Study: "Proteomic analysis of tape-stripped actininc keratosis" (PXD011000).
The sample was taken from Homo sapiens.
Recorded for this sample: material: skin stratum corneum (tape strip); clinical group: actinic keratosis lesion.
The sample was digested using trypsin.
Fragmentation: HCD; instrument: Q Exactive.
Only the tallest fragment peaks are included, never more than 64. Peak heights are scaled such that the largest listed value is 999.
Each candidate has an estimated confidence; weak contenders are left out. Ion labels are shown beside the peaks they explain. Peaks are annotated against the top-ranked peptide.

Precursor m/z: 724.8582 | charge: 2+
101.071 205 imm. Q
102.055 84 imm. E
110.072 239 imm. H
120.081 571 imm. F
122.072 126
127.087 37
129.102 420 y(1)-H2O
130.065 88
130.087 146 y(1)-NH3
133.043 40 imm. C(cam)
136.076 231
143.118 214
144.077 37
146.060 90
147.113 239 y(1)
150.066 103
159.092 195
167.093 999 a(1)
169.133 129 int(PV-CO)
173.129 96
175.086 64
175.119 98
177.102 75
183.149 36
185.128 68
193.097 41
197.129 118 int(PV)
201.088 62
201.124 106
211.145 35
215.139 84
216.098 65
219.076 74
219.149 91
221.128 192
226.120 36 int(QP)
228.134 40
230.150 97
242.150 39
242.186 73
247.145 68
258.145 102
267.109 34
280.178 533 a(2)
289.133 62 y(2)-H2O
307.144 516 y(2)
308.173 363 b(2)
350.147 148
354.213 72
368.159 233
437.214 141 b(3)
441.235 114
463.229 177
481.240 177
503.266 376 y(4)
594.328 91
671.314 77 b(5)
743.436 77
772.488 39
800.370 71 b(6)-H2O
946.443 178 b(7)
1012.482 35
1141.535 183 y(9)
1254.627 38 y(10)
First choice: [+57.0215]-HIEFSFQPVC[+57.0215]K
Estimated confidence: 50%
Close rivals: H[+57.0215]IEFSFQPVC[+57.0215]K 35%
Too few site-determining ions to place the modification firmly.
Protein's organism: Homo sapiens
Measured neutral mass: 1447.702 Da